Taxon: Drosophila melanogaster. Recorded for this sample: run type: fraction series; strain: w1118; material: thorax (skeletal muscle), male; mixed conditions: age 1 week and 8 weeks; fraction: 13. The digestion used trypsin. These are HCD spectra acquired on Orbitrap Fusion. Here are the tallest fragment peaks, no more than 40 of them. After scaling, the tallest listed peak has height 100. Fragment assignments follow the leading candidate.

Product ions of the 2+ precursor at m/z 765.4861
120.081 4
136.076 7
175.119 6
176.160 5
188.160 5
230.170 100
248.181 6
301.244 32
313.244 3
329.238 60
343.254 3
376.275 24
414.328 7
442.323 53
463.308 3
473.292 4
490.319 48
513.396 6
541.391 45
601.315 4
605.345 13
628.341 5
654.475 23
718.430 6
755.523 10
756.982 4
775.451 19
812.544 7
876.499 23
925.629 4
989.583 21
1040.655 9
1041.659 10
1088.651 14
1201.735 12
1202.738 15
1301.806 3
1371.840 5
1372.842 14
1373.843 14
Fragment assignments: 376.275 = y1 | 490.319 = y2 | 605.345 = y3 | 718.430 = y4 | 775.451 = y5 | 876.499 = y6 | 989.583 = y7 | 1088.651 = y8 | 1201.735 = y9 | 329.238 = b1 | 442.323 = b2 | 541.391 = b3 | 654.475 = b4 | 755.523 = b5 | 812.544 = b6 | 925.629 = b7 | 1040.655 = b8 | 473.292 = y2-NH3 | 301.244 = a1 | 414.328 = a2 | 513.396 = a3 | 230.170 = tag ion | 1041.659 = b8 iso1 | 1202.738 = y9 iso1
Match: [+229.1629]-VIVLTGLDNK[+229.1629], 99%
Chemical formula: C64[13C]8H126N14[15N]2O19; Explained intensity: 86%; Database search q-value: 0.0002; Order taken from the database: none